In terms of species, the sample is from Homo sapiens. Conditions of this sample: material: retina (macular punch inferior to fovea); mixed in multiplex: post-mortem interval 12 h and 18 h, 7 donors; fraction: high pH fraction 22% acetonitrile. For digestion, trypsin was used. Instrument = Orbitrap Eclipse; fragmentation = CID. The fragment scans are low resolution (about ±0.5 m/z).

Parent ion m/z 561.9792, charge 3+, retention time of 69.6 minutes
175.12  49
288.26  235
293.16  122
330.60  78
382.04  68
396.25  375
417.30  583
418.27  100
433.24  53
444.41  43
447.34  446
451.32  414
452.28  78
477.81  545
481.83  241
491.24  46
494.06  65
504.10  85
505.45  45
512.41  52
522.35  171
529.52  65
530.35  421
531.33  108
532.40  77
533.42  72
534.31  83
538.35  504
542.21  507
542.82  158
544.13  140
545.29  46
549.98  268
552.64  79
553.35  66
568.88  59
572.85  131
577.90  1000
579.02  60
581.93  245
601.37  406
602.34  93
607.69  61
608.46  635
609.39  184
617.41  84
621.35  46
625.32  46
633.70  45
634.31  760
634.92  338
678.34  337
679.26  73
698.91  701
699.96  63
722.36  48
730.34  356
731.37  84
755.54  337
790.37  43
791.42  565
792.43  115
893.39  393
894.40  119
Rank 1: (tmtpro)-GASTGIYEALELR - secure
Precursor mass error: -0.4 ppm | Share of listed intensity explained: 65% | Residues the ladder does not order: G1-A2, S3-T4
Peak annotations:
y1 175.12
y2 288.26
b6^2+ 396.25
y3 417.30
y3 M+1 418.27
b2 433.24
y7^2+ 447.34
b7^2+ 477.81
y8^2+ 504.10
y4 530.35
y4 M+1 531.33
b8^2+ 542.21
b9-H2O^2+ 568.88
b9^2+ 577.90
y5 601.37
y5 M+1 602.34
y11-H2O^2+ 617.41
b4 621.35
b10-H2O^2+ 625.32
b10^2+ 634.31
b5 678.34
b5 M+1 679.26
b11^2+ 698.91
y6 730.34
y6 M+1 731.37
b12^2+ 755.54
b6 791.42
b6 M+1 792.43
y7 893.39
y7 M+1 894.40